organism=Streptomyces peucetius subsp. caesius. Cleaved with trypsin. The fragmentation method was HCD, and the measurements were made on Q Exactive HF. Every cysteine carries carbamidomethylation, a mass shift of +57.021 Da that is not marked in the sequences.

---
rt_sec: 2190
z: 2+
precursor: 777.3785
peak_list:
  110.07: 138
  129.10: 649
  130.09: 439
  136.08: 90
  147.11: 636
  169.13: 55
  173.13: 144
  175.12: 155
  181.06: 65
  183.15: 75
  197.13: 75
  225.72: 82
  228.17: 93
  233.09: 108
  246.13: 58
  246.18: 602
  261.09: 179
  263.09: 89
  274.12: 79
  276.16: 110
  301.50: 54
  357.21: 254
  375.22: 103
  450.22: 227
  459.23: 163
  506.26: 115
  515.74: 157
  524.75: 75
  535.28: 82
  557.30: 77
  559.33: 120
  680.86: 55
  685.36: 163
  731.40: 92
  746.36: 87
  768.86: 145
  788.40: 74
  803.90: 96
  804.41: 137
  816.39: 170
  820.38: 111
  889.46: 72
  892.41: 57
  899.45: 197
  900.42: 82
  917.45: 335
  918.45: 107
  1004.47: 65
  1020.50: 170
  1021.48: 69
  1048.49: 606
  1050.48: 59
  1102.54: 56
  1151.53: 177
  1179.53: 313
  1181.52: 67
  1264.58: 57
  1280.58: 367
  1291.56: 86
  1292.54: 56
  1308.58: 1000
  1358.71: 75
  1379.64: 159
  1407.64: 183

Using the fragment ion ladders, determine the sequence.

At charge 2+, a precursor m/z of 777.3785 gives a neutral mass of 1552.742 Da.

y-ion ladder, read starting at the C-terminus, from H2O plus a proton (19.018):
y1 147.11: +128.09 = K
y2 246.18: +99.07 = V
y3 375.22: +129.04 = E
y4 506.26: +131.04 = M
The whole peptide (MH+) lies 1047.49 above the last y ion, matching a stretch of undetermined residues

b ions: N-terminus first, starting mass one proton (1.007):
b 557.30: +556.29 = a stretch of undetermined residues
b 685.36: +128.06 = Q
b 816.39: +131.03 = M
b 917.45: +101.06 = T
b 1048.49: +131.04 = M
b 1179.53: +131.04 = M
b 1308.58: +129.05 = E
b 1407.64: +99.06 = V
From the last b ion to the whole peptide (MH+ - H2O): 128.10 = K

From these steps alone: (556.29 Da)QMTMMEVK.

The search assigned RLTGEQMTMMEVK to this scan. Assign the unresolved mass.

- RLTGE: calculated 556.297, observed 556.29
Whole peptide: calculated 1552.741 Da, measured 1552.742.

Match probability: 99%
Explained peaks: y1-H2O = 129.10; y1-NH3 = 130.09; y1 = 147.11; y2-H2O = 228.17; int. MT = 233.09; y2 = 246.18; int. ME = 261.09; int. MM = 263.09; y3-H2O = 357.21; y3 = 375.22; b8-H2O++ = 450.22; b8++ = 459.23; y4 = 506.26; b9-H2O++ = 515.74; b9++ = 524.75; b5 = 557.30; b6 = 685.36; p-NH3++ = 768.86; b7 = 816.39; b8-H2O = 899.45; b8-NH3 = 900.42; b8 = 917.45; a9 = 1020.50; b9 = 1048.49; a10 = 1151.53; b10 = 1179.53; a11 = 1280.58; b11-NH3 = 1291.56; b11 = 1308.58; y12-H2O = 1379.64; b12 = 1407.64